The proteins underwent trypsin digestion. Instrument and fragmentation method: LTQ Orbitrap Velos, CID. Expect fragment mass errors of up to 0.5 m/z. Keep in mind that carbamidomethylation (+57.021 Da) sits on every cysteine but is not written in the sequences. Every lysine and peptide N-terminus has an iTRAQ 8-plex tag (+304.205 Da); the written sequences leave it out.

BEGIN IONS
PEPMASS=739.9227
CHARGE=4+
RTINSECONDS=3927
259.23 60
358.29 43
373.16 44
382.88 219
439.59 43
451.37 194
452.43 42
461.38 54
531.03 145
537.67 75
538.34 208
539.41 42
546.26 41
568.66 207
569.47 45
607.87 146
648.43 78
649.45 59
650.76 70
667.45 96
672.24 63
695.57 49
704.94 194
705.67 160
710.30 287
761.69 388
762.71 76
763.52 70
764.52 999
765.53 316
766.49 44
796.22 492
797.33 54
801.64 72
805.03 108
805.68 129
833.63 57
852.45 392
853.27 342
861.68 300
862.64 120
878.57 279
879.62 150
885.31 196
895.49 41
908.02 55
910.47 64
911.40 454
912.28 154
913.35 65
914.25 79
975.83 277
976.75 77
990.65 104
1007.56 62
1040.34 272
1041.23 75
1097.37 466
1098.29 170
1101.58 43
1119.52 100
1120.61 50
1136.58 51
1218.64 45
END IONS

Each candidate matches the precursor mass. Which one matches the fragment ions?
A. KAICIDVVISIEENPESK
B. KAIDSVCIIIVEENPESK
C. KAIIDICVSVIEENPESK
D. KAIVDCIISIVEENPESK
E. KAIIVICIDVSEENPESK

The peptide is KAIVDCIISIVEENPESK (D). How many b and y ions does each candidate match? 16 for A, 17 for B, 17 for C, 20 for D and 16 for E.

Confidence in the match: 0.99
Peak identities:
- 451.37: y1 +K
- 538.34: y2 +S
- 667.45: y3 +E
- 764.52: y4 +P
- 382.88: y4++
- 878.57: y5 +N
- 1007.56: y6 +E
- 1136.58: y7 +E
- 461.38: b3++ +KAI
- 568.66: b5++ +VD
- 648.43: b6++ +C
- 704.94: b7++ +I
- 761.69: b8++ +I
- 805.03: b9++ +S
- 861.68: b10++ +I
- 975.83: b12++ +VE
- 1040.34: b13++ +E
- 1097.37: b14++ +N
- 990.65: y6-NH3
- 1119.52: y7-NH3
- 1218.64: y8-NH3
- 796.22: b9-H2O++
- 911.40: b11++ or y13++
- 452.43: y1 M+1
- 539.41: y2 M+1
- 765.53: y4 M+1
- 879.62: y5 M+1
- 1120.61: y7-NH3 M+1